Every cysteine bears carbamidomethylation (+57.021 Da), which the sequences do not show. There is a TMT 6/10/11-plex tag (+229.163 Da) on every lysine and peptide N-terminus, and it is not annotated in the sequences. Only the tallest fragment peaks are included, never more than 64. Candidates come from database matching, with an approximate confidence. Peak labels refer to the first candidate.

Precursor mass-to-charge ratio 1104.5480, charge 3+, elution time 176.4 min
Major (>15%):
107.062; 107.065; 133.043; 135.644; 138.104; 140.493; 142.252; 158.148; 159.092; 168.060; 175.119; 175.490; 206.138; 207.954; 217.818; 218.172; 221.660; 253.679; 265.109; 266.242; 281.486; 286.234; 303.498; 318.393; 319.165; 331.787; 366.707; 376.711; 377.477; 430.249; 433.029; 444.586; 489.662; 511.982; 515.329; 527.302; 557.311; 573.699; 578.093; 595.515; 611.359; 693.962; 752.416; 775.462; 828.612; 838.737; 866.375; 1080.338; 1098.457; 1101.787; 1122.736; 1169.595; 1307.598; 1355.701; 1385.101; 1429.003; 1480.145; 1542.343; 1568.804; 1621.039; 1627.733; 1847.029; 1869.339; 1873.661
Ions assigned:
imm(C(cam)) 133.043
imm(W) 159.092
y1 175.119
b2 430.249
y4 515.329
b3 527.302
b5 752.416
y10 1169.595
y14 1568.804
Best match: AEPPQCTSLAWSADGQTLFAGYTDNLIR
Chance of being right: 0.90
PTMs: only the fixed ones
Formula: C143[13C]4H224N37[15N]O47S
Calculated monoisotopic mass: 3310.6131 Da
Bonds covered: 7 of 27
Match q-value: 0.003
From protein: Small ribosomal subunit protein RACK1 (A0A3Q2DCN2)
Neutral mass: 3310.622 Da
Order not fixed by the main ion series: A1-E2, P4-Q5, C6-D14, G15-L18, F19-D24, N25-I27

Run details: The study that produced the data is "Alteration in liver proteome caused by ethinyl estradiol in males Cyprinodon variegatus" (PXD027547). The sample was prepared from Cyprinodon variegatus. Sample details: run type: fraction series; material: liver; sex: male; TMT mix: 5 ethinyl estradiol 100 ng/L pools and 5 solvent control (DMSO) pools; time: 7 days exposure. Protease used: trypsin. Acquisition instrument: LTQ Orbitrap Elite.